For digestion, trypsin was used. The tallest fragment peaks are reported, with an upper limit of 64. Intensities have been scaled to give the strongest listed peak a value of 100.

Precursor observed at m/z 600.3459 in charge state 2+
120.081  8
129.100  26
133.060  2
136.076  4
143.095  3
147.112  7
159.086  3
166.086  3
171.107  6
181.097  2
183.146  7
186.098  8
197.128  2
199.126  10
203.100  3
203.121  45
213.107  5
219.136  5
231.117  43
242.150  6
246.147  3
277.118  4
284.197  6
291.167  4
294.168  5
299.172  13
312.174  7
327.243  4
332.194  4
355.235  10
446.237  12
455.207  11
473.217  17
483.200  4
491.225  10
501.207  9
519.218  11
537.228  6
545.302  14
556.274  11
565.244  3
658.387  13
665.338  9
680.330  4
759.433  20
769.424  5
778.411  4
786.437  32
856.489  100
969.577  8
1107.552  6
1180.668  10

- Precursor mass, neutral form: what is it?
  Neutral mass = 2 × (m/z − 1.00728) = 1198.677 Da.

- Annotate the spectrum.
  y1 at 147.11, a2 at 203.12, b2-18 at 213.11, b2 at 231.12, y4 at 332.19, y5 at 446.24, y6 at 545.30, y7 at 658.39, y8 at 759.43, y9 at 856.49, y10 at 969.58

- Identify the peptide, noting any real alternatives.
  MVIPTIVNAGGK - 99%

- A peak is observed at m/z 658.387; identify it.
  The peak at m/z 658.387 is the ion y7, which here means the last 7 residues (IVNAGGK), charge 1+.

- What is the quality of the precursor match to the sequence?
  From the calculated m/z, 600.3445, an error of +2.4 ppm follows.

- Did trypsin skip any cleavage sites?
  No site was missed.